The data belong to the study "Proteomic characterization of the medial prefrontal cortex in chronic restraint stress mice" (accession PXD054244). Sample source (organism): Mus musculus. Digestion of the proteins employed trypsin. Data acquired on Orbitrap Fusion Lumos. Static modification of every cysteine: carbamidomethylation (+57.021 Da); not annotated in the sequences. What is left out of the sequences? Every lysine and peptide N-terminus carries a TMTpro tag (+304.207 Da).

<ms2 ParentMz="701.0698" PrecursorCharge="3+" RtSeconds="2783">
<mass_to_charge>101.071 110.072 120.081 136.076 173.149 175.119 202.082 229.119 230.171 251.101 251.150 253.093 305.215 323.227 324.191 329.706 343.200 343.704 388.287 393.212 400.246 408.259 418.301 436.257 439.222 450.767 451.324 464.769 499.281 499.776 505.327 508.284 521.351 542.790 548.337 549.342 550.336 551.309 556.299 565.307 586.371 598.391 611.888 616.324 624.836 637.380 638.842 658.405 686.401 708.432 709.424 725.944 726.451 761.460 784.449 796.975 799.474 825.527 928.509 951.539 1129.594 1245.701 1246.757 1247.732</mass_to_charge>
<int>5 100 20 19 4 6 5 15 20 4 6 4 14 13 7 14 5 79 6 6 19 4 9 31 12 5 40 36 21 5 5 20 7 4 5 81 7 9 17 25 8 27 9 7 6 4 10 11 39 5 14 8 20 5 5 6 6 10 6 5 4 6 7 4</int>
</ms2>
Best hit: MIHLESNFVQFK
Posterior probability: 0.99
Formula: C85[13C]14H155N19[15N]4O24S | Bond coverage: 11 of 11 | From protein: Trafficking protein particle complex subunit 10 (Trappc10, Q3TLI0) | Residues: 58-69 | Species: Mus musculus | Neutral mass: 2100.188 Da
Peak assignments: 101.071 = immonium Q, 110.072 = immonium H, 120.081 = immonium F, 202.082 = int. SN, 251.150 = int. IH, 305.215 = cleaved tag, 343.704 = b3(2+), 400.246 = b4(2+), 408.259 = a1, 436.257 = b1, 451.324 = y1, 464.769 = b5(2+), 499.281 = b6-H2O(2+), 508.284 = b6(2+), 521.351 = a2, 549.342 = b2, 556.299 = b7-H2O(2+), 565.307 = b7(2+), 598.391 = y2, 638.842 = b8(2+), 658.405 = a3, 686.401 = b3, 709.424 = y3-NH3, 726.451 = y3, 825.527 = y4